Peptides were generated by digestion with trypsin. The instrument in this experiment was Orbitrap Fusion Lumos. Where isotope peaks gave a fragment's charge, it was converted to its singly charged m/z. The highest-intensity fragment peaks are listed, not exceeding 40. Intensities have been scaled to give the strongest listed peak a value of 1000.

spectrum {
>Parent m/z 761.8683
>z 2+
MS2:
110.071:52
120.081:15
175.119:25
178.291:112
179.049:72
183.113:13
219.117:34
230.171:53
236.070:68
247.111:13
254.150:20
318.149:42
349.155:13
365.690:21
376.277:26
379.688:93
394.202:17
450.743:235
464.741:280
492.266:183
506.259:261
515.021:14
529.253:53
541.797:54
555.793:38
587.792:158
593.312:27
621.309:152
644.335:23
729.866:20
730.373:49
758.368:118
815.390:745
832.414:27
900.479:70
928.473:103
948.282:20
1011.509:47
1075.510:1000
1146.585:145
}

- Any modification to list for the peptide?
  Modified: yes (a TMT 6/10/11-plex tag on the N-terminus, oxidation on M7 and carbamidomethylation on C11).

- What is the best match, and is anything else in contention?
  [TMT6plex]-FDEHGIM[Oxidation]VLGC[Carbamidomethyl] (99%)

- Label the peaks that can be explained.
  1075.510 → b7
815.390 → b5
464.741 → b6^2+
492.266 → b2
587.792 → b8^2+
621.309 → b3
758.368 → b4
928.473 → b6
179.049 → y1
900.479 → a6
236.070 → y2
230.171 → cleaved tag
529.253 → b7-18^2+
110.071 → H immonium
730.373 → a4
1011.509 → b7-64
318.149 → internal-GIM[Oxidation]
219.117 → internal-M[Oxidation]V-28
593.312 → a3
644.335 → b9^2+
729.866 → p-64^2+
120.081 → F immonium
349.155 → y3
247.111 → internal-M[Oxidation]V

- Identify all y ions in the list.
  y1, y2 and y3.

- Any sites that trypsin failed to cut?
  The peptide contains none.